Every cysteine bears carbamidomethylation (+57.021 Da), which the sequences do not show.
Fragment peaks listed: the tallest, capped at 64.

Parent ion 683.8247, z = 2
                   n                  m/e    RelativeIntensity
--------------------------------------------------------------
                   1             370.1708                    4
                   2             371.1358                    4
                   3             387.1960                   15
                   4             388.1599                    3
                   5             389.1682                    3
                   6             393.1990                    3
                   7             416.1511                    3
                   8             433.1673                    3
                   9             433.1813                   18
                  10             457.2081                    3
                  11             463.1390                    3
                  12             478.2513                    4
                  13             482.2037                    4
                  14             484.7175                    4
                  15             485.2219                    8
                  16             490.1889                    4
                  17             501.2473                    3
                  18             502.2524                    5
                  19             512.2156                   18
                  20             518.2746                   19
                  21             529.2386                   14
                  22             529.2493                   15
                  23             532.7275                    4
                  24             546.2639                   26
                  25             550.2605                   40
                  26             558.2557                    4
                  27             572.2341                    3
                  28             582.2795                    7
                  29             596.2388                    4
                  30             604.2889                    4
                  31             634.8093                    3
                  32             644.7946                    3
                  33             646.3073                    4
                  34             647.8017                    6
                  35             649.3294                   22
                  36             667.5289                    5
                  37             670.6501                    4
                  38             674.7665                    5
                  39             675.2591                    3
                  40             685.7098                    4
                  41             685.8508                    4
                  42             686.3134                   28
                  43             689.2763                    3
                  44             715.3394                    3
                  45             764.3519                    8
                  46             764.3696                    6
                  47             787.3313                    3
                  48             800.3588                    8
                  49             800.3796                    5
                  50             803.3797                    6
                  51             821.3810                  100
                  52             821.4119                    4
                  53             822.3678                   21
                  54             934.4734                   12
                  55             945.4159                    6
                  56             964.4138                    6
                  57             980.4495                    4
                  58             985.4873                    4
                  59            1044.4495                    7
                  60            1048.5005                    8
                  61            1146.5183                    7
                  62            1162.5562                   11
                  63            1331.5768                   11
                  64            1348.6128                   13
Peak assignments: 821.3810 -> y7, 550.2605 -> y4, 546.2639 -> b5, 649.3294 -> y5, 518.2746 -> a5, 433.1813 -> b4, 387.1960 -> y3, 529.2386 -> b5-NH3, 934.4734 -> y8, 1162.5562 -> y10, 764.3519 -> y6, 1048.5005 -> y9, 800.3588 -> b8-NH3, 803.3797 -> y7-H2O, 370.1708 -> y3-NH3, 980.4495 -> b9, 646.3073 -> y11-H2O^2, 416.1511 -> b4-NH3
Candidate: GFNNIGDVYPDR
Match probability: 0.99
Cleavages seen: 8 of 11
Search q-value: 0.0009
Observed mass: 1365.635 Da
Residues the ladder does not order: G1-F2, P10-R12

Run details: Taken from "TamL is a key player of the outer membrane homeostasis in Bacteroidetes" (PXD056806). The sample material stems from Flavobacterium johnsoniae. Conditions of this sample: medium: CYE medium. Digestion was done with trypsin. The measurements were made on timsTOF Pro.